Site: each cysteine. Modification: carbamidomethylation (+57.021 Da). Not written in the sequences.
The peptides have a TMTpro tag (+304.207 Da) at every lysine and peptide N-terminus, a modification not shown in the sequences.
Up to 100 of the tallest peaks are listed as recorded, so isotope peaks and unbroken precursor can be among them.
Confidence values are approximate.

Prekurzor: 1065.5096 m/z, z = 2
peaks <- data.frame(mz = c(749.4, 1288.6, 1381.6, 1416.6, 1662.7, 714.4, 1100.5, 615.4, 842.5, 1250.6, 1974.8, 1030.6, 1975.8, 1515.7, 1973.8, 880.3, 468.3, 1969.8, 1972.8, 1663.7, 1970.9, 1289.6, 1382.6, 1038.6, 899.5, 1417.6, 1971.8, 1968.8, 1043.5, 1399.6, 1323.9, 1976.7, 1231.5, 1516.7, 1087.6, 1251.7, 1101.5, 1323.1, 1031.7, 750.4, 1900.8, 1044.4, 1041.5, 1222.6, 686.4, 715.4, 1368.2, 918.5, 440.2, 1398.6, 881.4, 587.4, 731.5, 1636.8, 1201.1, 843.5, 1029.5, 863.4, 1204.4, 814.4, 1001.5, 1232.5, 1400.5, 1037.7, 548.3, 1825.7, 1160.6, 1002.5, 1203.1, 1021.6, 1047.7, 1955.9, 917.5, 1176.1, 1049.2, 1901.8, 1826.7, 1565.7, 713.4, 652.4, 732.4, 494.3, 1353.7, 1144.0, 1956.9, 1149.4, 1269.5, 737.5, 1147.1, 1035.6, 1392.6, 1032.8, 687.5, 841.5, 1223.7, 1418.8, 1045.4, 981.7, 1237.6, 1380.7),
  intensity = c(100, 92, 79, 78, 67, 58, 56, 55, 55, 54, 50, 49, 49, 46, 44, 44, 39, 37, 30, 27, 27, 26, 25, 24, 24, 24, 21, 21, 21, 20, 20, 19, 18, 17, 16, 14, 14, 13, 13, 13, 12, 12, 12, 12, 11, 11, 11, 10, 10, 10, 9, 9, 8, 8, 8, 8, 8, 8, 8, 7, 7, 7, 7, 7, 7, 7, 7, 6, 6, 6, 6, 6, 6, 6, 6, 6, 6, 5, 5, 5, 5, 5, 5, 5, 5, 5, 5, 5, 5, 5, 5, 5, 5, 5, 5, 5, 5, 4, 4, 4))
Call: YFVQGMGYMPSASMTR
ID confidence: very strong
Could also be: none
Calculated monoisotopic mass: 2129.0069 Da
Mass error: -1.0 ppm
Share of listed intensity explained: 68%
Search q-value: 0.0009
Source protein: Protein NDRG1 (NDRG1, Q92597)
Residues: 307-322
Residues whose order the peaks leave open: S13-T15
Fragment ions: 440.2: a1 | 468.3: b1 | 494.3: y4 | 548.3: y5-NH3 | 587.4: a2 | 615.4: b2 | 652.4: y6 | 686.4: a3 | 714.4: b3 | 715.4: b3 M+1 | 749.4: y7 | 750.4: y7 M+1 | 814.4: a4 | 842.5: b4 | 843.5: b4 M+1 | 863.4: y8-NH3 | 880.3: y8 | 899.5: b5 | 1030.6: b6 | 1031.7: b6 M+1 | 1043.5: y9 | 1044.4: y9 M+1 | 1087.6: b7 | 1100.5: y10 | 1101.5: y10 M+1 | 1222.6: a8 | 1231.5: y11 | 1250.6: b8 | 1251.7: b8 M+1 | 1288.6: y12 | 1289.6: y12 M+1 | 1353.7: a9 | 1381.6: b9 | 1382.6: b9 M+1 | 1398.6: y13-H2O | 1399.6: y13-NH3 | 1400.5: y13-NH3 M+1 | 1416.6: y13 | 1417.6: y13 M+1 | 1515.7: y14 | 1516.7: y14 M+1 | 1565.7: b11 | 1636.8: b12 | 1662.7: y15 | 1663.7: y15 M+1 | 1955.9: b15 | 1956.9: b15 M+1

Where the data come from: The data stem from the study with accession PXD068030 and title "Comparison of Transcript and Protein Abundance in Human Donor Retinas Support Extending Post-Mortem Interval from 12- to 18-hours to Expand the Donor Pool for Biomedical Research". Source organism: Homo sapiens. Experimental condition: material: retina (macular punch inferior to fovea); mixed in multiplex: post-mortem interval 12 h and 18 h, 7 donors; fraction: high pH fraction 33% acetonitrile. Digestion was done with trypsin. Instrument and fragmentation method: Orbitrap Eclipse, CID. Fragment m/z values are accurate only to about 0.5.